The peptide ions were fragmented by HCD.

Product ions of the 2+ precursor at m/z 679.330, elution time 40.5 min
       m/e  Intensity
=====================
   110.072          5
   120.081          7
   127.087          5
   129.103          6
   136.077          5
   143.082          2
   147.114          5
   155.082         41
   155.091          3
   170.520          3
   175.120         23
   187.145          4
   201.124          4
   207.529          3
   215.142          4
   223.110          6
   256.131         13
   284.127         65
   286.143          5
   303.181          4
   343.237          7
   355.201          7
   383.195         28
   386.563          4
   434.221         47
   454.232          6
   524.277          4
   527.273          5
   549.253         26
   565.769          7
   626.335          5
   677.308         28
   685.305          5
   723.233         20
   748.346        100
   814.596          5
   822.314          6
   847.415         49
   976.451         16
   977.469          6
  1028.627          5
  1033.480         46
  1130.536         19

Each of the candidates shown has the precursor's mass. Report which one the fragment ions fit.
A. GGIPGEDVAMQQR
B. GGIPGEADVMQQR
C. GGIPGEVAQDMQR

C, sequence GGIPGEVAQDMQR.

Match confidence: 90%
Ions assigned:
* 175.120 = y1
* 303.181 = y2
* 434.221 = y3
* 549.253 = y4
* 677.308 = y5
* 748.346 = y6
* 847.415 = y7
* 976.451 = y8
* 1033.480 = y9
* 1130.536 = y10
* 565.769 = y10²⁺
* 127.087 = int(PG-CO)
* 155.082 = int(PG)
* 284.127 = int(PGE)
* 286.143 = int(GEV)
* 383.195 = int(PGEV)
* 454.232 = int(PGEVA)